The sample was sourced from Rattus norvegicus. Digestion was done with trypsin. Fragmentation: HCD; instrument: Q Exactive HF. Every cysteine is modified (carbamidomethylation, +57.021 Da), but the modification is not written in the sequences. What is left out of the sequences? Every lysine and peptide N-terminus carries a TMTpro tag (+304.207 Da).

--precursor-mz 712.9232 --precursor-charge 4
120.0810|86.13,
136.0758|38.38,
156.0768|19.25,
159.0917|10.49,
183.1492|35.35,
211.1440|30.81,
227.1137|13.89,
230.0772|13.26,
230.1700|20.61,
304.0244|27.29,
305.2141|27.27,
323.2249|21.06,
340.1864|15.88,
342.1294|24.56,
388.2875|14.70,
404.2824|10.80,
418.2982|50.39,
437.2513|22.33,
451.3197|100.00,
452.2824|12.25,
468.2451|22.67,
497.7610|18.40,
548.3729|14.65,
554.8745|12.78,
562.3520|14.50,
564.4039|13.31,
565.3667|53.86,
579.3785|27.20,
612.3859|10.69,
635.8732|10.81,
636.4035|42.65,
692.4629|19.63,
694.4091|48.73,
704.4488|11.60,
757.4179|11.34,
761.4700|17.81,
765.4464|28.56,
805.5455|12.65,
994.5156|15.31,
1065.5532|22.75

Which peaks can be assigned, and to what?
451.3197 -> y1 +K; 579.3785 -> y2 +Q; 692.4629 -> y3 +I; 805.5455 -> y4 +L; 418.2982 -> b1 +I; 565.3667 -> b2 +F; 636.4035 -> b3 +A; 765.4464 -> b4 +E; 994.5156 -> b6 +ND; 1065.5532 -> b7 +A; 562.3520 -> y2-NH3; 183.1492 -> int IP-CO; 211.1440 -> int IP; 230.0772 -> int ND; 340.1864 -> int PLE; 468.2451 -> int PLEQ; 120.0810 -> immonium F; 305.2141 -> tag ion

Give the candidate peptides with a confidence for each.
IFAENDAVIPLEQVSILIQK
Reliability: secure, 99%

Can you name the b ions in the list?
b1, b2, b3, b4, b6 and b7.